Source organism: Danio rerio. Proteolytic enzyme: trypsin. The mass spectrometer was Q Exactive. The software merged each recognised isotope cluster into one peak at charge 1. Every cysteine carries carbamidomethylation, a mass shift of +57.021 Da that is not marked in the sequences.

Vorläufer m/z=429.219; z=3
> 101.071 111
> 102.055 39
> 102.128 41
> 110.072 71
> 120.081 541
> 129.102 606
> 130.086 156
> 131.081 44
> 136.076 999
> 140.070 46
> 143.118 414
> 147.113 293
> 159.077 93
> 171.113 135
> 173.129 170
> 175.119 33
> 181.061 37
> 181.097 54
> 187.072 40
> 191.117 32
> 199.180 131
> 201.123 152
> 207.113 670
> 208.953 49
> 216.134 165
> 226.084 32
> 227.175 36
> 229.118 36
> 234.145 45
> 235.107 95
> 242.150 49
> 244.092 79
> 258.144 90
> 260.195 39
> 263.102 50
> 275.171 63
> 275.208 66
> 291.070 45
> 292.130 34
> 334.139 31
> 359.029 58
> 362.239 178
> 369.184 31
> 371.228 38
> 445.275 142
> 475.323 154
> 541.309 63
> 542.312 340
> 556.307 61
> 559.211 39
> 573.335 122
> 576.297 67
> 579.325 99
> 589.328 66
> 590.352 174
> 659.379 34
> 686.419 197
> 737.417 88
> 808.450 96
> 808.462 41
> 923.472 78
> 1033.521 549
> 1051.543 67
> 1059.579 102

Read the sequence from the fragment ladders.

Precursor m/z 429.219, charge 3+, neutral mass 1284.635 Da.

Reading the y ions from the C-terminus, with water plus a proton (19.018) as the start:
y1 147.113: +128.095 = K
y2 275.208: +128.095 = K
y3 362.239: +87.031 = S
y4 475.323: +113.084 = L/I
y5 590.352: +115.029 = D
y6 737.417: +147.065 = F
y7 808.450: +71.033 = A
y9 1051.543: +243.093 = a gap, perhaps D + Q, or E + N, or G + W
How far from the last y ion to MH+? 234.10 = a gap, perhaps A + Y, or F + S, or H + P

The steps fix [234.10][243.093]AFDLSKK, where a mass stands for residues that they leave open. L = Leu or Ile.

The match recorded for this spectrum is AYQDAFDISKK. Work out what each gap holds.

AY accounts for the 234.10 gap (calc. 234.100).
QD accounts for the 243.093 gap (calc. 243.086).
Its calculated mass is 1284.635 Da, and the precursor gives 1284.635.

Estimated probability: 99%
Fragment matches:
imm(Y)	136.08
a2	207.11
y1-H2O	129.10
y9-H2O	1033.52
imm(F)	120.08
y1	147.11
y3	362.24
y5	590.35
int. IS-CO	173.13
int. SK	216.13
y1-NH3	130.09
y4	475.32
int. IS	201.12
imm(Q)	101.07
y7	808.45
b2	235.11
int. DA-CO	159.08
y6	737.42
int. QD	244.09
y9	1051.54
y2	275.21
int. FD	263.10
int. DA	187.07
int. DI	229.12
int. YQ	292.13
int. DAF	334.14